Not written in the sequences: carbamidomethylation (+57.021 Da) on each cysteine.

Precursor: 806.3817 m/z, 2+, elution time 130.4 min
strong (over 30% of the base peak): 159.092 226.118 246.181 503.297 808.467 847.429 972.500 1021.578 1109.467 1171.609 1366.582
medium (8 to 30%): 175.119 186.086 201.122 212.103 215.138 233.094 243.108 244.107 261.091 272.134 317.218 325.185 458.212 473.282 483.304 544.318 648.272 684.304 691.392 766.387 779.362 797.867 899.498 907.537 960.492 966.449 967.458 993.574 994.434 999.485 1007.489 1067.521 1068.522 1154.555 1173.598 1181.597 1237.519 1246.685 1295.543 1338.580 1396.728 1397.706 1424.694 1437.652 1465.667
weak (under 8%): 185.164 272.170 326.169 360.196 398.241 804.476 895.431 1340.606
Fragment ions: y2 +VK = 246.181 | y3 +A = 317.218 | y4 +W = 503.297 | y9 = 1154.555 | b2 +RD = 272.134 | b3 +W = 458.212 | b5 +PE = 684.304 | b7 +YF = 994.434 | b8 +D = 1109.467 | b9 +W = 1295.543 | b9 2+ = 648.272 | b10 +A = 1366.582 | b11 +V = 1465.667 | y11-H2O = 1437.652 | a7 = 966.449 | a10 = 1338.580 | parent-NH3 2+ = 797.867 | immonium W = 159.092 | a7 M+1 = 967.458
Top hit: RDWPEYFDWAVK (near certain, 99%)
Modified residues: none; Elemental formula: C78H102N18O20; Observed mass: 1610.749 Da
Probably mixed in: RGVVAPLDVNPQPNIPLEEFGR, charge 3, m/z 806.44; its peaks: y1 = 175.119 | b5 = 483.304 | b8 = 808.467 | y7 = 847.429 | b9 = 907.537 | b10 = 1021.578 | y10 = 1171.609 | b12 = 1246.685

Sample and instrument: Material from Aquifex aeolicus was analysed. Enzyme: trypsin. Mass spectrometer: Q Exactive. Fragmentation method: HCD.